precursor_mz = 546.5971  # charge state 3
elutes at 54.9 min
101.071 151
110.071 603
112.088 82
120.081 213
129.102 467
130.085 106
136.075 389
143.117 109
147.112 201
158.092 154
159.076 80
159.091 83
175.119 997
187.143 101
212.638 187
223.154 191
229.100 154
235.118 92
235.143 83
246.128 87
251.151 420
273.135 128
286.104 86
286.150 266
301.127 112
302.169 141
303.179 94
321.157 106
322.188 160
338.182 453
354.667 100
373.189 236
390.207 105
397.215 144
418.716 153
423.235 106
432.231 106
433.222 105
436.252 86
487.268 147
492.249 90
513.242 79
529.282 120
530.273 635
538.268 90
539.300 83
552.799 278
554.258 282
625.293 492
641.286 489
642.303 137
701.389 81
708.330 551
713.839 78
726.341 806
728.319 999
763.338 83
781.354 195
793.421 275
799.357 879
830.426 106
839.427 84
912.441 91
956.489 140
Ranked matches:
#1 HLATSDTLASSSEYR, 99%
Modified residues: none; Molecular formula: C68H108N20O27; Precursor mass error: +0.1 ppm; Protein: Endoplasmic reticulum metallopeptidase 1 (Ermp1, Q3UVK0); Protein's organism: Mus musculus; Measured neutral mass: 1636.769 Da; Order not fixed by the main ion series: H1-L2, S5-D6, S12-E13
Marked peaks: 110.071 = imm(H), 112.088 = imm(R-NH3), 136.075 = imm(Y), 158.092 = y1-NH3, 159.076 = int AS, 175.119 = y1, 223.154 = a2, 251.151 = b2, 321.157 = y2-NH3, 322.188 = b3, 338.182 = y2, 354.667 = b7-H2O²⁺, 423.235 = b4, 554.258 = y4, 625.293 = b6, 641.286 = y5, 708.330 = b7-H2O, 726.341 = b7, 728.319 = y6, 781.354 = y7-H2O, 799.357 = y7, 839.427 = b8, 912.441 = y8

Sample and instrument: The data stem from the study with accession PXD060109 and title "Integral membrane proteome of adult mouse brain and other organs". The sample material stems from Mus musculus. Label-free quantitative proteomics of integral membrane fractions from brain and other organs of adult wild-type mice, used to compare the abundance of calcium transport systems (PMCA, NCX, SERCA) across tissues. There is one run per tissue. Sample details: genotype: wild type; material: intestine; extract: integral membrane fraction (carbonate-extracted); time: adult. The protease used was trypsin.